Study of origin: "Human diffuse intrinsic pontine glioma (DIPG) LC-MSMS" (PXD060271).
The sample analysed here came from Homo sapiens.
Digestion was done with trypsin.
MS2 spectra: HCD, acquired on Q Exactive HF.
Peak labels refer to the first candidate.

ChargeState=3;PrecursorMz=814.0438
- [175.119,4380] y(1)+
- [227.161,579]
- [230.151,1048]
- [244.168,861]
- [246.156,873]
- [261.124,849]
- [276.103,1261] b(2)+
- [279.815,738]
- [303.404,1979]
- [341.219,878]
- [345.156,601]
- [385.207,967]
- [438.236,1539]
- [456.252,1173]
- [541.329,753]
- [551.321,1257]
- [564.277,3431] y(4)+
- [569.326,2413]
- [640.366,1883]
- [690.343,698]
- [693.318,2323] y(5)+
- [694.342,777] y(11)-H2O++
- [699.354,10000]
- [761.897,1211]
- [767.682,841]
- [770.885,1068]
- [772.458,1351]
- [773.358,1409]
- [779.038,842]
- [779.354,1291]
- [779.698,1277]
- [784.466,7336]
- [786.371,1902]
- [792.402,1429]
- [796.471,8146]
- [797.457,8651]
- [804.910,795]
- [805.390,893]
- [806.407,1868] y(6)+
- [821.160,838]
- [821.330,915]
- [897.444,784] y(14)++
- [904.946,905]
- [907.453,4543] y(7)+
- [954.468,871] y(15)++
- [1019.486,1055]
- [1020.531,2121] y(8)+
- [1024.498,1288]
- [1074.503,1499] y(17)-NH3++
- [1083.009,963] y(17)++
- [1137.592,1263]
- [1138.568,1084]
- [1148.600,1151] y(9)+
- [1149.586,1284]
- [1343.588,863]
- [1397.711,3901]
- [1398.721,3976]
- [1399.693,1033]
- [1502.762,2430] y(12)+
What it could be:
1. M(+15.99)QQENM(+31.99)KPQEQLTLEPYER - very likely
Modifications: oxidation on M1 and dioxidation on M6 | Formula: C101H162N28O38S2 | Monoisotopic mass: 2439.1046 Da | Bond coverage: 11 of 18 | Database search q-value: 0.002 | Protein match: rRNA 2'-O-methyltransferase fibrillarin (FBL, P22087) | Residues: 286-304 | Taxon: Homo sapiens | Neutral mass: 2439.110 Da | Order not shown by the fragments: M1-Q2, Q3-E4, M6-K7, P8-E10, P16-E18